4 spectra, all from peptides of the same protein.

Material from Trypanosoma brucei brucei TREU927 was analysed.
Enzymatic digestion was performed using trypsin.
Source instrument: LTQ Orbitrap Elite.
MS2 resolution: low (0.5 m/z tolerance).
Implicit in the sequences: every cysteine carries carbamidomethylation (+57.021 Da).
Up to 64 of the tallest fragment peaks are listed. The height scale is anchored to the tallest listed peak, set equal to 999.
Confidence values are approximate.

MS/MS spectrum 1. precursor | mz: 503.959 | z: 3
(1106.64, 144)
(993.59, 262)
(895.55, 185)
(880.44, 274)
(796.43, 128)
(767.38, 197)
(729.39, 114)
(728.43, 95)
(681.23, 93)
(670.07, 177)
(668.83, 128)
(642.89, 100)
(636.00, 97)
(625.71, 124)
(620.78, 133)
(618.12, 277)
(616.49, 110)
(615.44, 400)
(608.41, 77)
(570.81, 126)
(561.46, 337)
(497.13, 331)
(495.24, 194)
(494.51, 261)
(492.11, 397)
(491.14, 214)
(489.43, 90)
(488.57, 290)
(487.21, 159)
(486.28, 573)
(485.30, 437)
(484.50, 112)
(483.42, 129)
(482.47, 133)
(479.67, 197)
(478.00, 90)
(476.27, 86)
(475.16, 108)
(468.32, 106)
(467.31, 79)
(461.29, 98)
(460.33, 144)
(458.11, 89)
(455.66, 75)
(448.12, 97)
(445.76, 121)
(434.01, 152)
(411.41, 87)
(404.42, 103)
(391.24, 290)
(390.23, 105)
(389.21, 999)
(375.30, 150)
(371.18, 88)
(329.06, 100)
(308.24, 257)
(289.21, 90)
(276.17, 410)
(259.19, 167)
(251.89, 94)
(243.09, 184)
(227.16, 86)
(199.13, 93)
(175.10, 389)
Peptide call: KPPTAADDVLLLTR, probability 99%
Annotation: y1 (175.10), y2 (276.17), y3 (389.21), y4²⁺ (251.89), y5 (615.44), y5²⁺ (308.24), y12²⁺ (642.89), b5 (495.24), b8 (796.43), b9 (895.55), b11²⁺ (561.46), b12²⁺ (618.12), b13²⁺ (668.83), y4-NH3 (485.30), a5 (467.31), y3 13C (390.23), y5 13C (616.49)

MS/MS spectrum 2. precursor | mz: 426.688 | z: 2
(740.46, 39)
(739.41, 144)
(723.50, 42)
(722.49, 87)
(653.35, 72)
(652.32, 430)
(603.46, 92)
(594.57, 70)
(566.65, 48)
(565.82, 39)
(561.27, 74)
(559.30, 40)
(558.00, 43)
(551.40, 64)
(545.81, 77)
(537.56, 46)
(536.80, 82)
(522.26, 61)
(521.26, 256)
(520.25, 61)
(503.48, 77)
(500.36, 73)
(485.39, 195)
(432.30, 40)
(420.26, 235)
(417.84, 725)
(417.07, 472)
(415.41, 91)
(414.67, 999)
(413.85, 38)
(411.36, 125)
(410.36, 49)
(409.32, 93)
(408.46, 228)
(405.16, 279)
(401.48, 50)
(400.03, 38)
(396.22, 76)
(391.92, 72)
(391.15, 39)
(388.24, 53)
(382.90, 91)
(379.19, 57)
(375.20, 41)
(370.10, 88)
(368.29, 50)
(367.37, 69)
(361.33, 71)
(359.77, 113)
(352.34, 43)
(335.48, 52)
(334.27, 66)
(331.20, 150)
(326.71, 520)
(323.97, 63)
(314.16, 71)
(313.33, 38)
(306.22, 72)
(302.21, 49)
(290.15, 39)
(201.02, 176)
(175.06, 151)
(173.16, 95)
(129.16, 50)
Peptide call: LSMCADR, probability 99%
Annotation: y1 (175.06), y2 (290.15), y4 (521.26), y5 (652.32), y5²⁺ (326.71), y6 (739.41), y6²⁺ (370.10), b2 (201.02), b3-H2O (314.16), a2 (173.16), precursor-H2O²⁺ (417.84), y4 13C (522.26), y5 13C (653.35), y6 13C (740.46)

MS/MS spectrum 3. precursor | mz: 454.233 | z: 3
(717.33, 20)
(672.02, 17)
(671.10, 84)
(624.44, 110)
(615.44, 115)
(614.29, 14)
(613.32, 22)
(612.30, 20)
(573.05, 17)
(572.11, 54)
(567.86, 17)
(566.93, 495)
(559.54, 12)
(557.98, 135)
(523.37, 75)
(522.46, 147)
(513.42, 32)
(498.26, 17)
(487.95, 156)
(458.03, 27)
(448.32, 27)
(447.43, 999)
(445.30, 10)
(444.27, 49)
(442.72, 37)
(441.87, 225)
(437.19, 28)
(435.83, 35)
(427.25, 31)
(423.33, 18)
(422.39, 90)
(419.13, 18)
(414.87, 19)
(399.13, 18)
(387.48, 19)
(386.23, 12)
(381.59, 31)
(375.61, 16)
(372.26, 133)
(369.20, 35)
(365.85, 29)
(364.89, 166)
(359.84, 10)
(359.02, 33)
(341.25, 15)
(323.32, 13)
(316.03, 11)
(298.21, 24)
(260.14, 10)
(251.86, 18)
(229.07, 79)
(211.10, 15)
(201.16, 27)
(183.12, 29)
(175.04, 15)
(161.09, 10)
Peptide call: LDSATVEFVHSR, probability 99%
Annotation: y7²⁺ (437.19), y8²⁺ (487.95), y10²⁺ (566.93), y11²⁺ (624.44), b2 (229.07), y10-H2O²⁺ (557.98), y11-H2O²⁺ (615.44), b3-H2O (298.21), b4-H2O (369.20), a2 (201.16)

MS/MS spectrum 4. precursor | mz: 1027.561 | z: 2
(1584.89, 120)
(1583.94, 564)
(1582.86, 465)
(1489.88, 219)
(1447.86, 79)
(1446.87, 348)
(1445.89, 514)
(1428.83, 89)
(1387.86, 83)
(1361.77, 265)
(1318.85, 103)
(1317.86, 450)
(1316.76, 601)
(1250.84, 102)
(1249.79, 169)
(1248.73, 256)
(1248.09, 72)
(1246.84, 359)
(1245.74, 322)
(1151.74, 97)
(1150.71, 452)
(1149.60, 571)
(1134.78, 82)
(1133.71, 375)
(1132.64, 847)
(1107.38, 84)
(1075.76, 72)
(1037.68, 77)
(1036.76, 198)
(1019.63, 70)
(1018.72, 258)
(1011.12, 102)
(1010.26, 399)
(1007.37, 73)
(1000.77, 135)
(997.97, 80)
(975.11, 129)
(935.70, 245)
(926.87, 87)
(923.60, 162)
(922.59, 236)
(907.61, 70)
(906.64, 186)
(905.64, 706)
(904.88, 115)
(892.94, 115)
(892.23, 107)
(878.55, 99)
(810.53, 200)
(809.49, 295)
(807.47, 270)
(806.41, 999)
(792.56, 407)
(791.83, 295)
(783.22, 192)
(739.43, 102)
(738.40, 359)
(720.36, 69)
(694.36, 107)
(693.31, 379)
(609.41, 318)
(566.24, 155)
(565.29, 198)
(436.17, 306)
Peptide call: ALSTVHEALNIVLQEFNR, probability 90%
Annotation: y3 (436.17), y4 (565.29), y5 (693.31), y6 (806.41), y7 (905.64), y9 (1132.64), y10 (1245.74), y11 (1316.76), y12 (1445.89), y13 (1582.86), y15²⁺ (892.23), y16²⁺ (935.70), b6 (609.41), b7 (738.40), b8 (809.49), b9 (922.59), b11 (1149.60), b12 (1248.73), b13 (1361.77), b14 (1489.88), y12-NH3 (1428.83), b7-H2O (720.36), y5 13C (694.36), b7 13C (739.43), y6 13C (807.47), y7 13C (906.64), b9 13C (923.60), y9 13C (1133.71), b11 13C (1150.71), b12 13C (1249.79), y11 13C (1317.86), y12 13C (1446.87), y13 13C (1583.94)

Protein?
Uncharacterized protein (Tb05.6E7.850, Q57U79).

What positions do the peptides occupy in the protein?
ALSTVHEALNIVLQEFNR (246-263), LDSATVEFVHSR (315-326), KPPTAADDVLLLTR (434-447), LSMCADR (526-532).

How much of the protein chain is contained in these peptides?
Covered: 51 of 731 residues = 7%.